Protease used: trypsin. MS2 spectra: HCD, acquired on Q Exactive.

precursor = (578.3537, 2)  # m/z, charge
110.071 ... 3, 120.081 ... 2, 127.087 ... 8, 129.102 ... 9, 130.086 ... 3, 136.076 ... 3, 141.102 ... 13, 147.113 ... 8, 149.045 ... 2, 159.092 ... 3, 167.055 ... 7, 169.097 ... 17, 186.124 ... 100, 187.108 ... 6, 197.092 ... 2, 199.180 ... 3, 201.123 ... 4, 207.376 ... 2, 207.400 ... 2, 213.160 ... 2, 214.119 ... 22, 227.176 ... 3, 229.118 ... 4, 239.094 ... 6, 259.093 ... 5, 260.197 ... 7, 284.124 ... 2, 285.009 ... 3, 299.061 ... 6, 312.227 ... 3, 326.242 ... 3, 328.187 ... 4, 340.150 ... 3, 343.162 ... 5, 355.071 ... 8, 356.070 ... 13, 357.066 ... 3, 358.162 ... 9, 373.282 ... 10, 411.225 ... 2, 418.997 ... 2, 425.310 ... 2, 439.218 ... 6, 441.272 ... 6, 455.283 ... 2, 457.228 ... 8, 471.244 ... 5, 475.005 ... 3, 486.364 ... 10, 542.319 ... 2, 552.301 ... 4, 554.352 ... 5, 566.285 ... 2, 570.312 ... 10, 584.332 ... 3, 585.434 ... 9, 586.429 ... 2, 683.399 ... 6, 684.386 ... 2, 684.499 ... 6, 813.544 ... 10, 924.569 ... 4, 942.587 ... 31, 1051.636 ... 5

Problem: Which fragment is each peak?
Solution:
147.11 y1
260.20 y2
373.28 y3
486.36 y4
585.43 y5
684.50 y6
813.54 y7
942.59 y8
214.12 b2
343.16 b3
129.10 y1-18
130.09 y1-17
924.57 y8-18
197.09 b2-17
186.12 a2
199.18 internal LL-28
201.12 internal VE-28
213.16 internal VL
227.18 internal LL
229.12 internal VE
259.09 internal EE
312.23 internal VVL
326.24 internal VLL
328.19 internal EVV
340.15 internal VEE-18
358.16 internal VEE
425.31 internal VVLL
441.27 internal EVVL
457.23 internal VEEV

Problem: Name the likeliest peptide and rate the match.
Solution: NVEEVVLLLK
Match confidence: near certain

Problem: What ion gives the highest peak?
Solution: What appears at m/z 186.124 is a2, namely the first 2 residues (NV), charge 1+, minus CO.

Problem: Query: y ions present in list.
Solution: y1, y2, y3, y4, y5, y6, y7 and y8.

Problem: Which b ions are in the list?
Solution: b2 and b3.

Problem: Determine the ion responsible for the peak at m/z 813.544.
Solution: m/z 813.544 is identified as y7, representing the last 7 residues (EVVLLLK), charge 1+.